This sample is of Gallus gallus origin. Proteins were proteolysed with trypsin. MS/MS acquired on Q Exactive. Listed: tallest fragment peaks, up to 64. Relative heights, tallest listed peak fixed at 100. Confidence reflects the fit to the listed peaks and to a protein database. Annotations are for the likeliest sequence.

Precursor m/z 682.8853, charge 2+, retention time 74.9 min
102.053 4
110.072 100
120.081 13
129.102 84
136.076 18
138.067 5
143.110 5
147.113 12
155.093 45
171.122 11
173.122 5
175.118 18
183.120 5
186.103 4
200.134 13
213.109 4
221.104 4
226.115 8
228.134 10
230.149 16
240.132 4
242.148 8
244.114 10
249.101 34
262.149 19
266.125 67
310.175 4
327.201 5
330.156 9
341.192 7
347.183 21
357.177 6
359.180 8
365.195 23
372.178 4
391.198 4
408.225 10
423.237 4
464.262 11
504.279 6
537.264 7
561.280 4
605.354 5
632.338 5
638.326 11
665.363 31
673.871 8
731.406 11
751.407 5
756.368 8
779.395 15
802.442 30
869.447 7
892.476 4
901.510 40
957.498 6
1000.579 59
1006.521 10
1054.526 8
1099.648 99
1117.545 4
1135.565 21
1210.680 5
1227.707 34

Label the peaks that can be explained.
{"imm. H": 110.072, "y10": 1099.648, "b2": 266.125, "y9": 1000.579, "y8": 901.510, "b2-NH3": 249.101, "y11": 1227.707, "y7": 802.442, "b3": 365.195, "b3-H2O": 347.183, "y2": 262.149, "y1": 175.118, "b4": 464.262, "y6": 731.406, "internal-QV": 228.134, "y4": 504.279, "y11-H2O++": 605.354, "y11-NH3": 1210.680, "internal-QVV": 327.201, "y3": 391.198}

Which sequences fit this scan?
- HQVVVANILESR (secure, 99%)